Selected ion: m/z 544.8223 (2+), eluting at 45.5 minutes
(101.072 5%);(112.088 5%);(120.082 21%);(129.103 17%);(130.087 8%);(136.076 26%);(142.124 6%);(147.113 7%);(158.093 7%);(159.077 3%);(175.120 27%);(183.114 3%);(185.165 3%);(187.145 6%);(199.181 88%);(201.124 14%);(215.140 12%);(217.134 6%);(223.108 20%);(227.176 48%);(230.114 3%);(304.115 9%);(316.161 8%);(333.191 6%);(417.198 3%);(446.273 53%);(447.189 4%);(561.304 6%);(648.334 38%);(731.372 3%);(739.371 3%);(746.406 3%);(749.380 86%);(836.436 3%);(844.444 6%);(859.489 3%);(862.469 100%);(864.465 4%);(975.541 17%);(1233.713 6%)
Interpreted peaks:
mz,ion
112.088,R-NH3 immonium
158.093,y1-NH3
159.077,internal SA
175.120,y1
183.114,internal LS-H2O
187.145,internal IT-CO
199.181,a2
201.124,internal LS
215.140,internal IT
227.176,b2
304.115,internal TSD
316.161,y3-NH3
333.191,y3
417.198,internal ITSD
446.273,y4
561.304,y5
648.334,y6
731.372,y7-H2O
749.380,y7
844.444,y8-H2O
862.469,y8
975.541,y9
Call: ILITSDLSAR
Confidence: high
Other candidates: n/a
Modifications: none
Elemental formula: C47H85N13O16
Calculated monoisotopic mass: 1087.6237 Da
Mass error: +5.8 ppm
Bond coverage: 8 of 9
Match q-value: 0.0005
Precursor neutral mass: 1087.630 Da
Order not shown by the fragments: S8-A9

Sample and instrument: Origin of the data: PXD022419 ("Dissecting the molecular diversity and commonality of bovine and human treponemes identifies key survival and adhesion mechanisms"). Conditions of this sample: organism: Treponema sp. T19; material: cell pellet. Protein cleavage by trypsin. Measured on Q Exactive.